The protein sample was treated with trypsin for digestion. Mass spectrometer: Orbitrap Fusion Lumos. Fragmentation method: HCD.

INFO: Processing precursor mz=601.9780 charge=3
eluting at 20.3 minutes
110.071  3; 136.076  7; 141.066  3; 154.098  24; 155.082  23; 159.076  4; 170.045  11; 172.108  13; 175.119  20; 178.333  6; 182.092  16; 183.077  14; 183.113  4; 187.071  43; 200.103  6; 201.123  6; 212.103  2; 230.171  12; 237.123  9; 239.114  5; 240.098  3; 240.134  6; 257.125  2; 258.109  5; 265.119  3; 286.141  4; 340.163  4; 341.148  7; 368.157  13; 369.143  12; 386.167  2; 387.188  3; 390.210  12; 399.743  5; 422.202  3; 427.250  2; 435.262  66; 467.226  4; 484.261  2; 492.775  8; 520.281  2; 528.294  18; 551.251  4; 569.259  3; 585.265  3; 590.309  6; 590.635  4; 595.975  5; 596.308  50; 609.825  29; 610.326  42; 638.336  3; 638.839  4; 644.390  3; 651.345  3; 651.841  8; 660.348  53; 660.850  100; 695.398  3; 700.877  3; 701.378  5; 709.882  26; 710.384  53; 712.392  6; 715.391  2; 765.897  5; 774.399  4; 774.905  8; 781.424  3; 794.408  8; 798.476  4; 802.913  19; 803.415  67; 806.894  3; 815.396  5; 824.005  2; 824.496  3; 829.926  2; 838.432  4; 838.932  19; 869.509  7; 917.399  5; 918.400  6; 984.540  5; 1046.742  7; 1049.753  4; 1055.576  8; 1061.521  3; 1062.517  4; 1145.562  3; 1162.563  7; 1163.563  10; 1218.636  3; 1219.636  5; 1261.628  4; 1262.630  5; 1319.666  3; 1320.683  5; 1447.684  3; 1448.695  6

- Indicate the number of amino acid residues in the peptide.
  14 amino acid residues.

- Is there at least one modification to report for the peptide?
  Yes. Modification list: a TMT 6/10/11-plex tag on K12.

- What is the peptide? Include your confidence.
  QAGEVTYADAHK[TMT6plex]ER
Posterior probability: 0.99

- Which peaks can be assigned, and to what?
  Imm-H 110.071 | Imm-Y 136.076 | int. GE-CO 159.076 | a2 172.108 | y1 175.119 | b2-H2O 182.092 | b2-NH3 183.077 | int. VT-H2O 183.113 | int. GE 187.071 | b2 200.103 | int. VT 201.123 | whole tag 230.171 | int. TY-CO 237.123 | b3-H2O 239.114 | b3-NH3 240.098 | b3 257.125 | int. AGE 258.109 | int. TY 265.119 | int. GEV 286.141 | b4-H2O 368.157 | b4-NH3 369.143 | b4 386.167 | int. GEVT 387.188 | y4²⁺ 399.743 | y5²⁺ 435.262 | b5-H2O 467.226 | y6-NH3²⁺ 484.261 | y6²⁺ 492.775 | y7²⁺ 528.294 | b6-NH3 569.259 | prec-H2O³⁺ 595.975 | prec-NH3³⁺ 596.308 | y8²⁺ 609.825 | y8²⁺ isotope 610.326 | y3-NH3 644.390 | y9-H2O²⁺ 651.345 | y9-NH3²⁺ 651.841 | y9²⁺ 660.348 | int. AHK[TMT6plex]E 695.398 | y10-H2O²⁺ 700.877 | y10-NH3²⁺ 701.378 | y10²⁺ 709.882 | y11-NH3²⁺ 765.897 | y11²⁺ 774.399 | y12-NH3²⁺ 794.408 | y4 798.476 | y12²⁺ 802.913 | b13-NH3²⁺ 806.894 | b13²⁺ 815.396 | y13-NH3²⁺ 829.926 | y13²⁺ 838.432 | y5 869.509 | b9-H2O 917.399 | y6 984.540 | y7 1055.576 | y8 1218.636

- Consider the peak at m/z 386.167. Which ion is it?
  Identity of m/z 386.167: b4 - the first 4 residues (QAGE), charge 1+.

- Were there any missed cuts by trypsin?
  Uncut after K12; total 1.

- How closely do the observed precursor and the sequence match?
  Compared with the calculated m/z (601.9777), the error amounts to +0.4 ppm.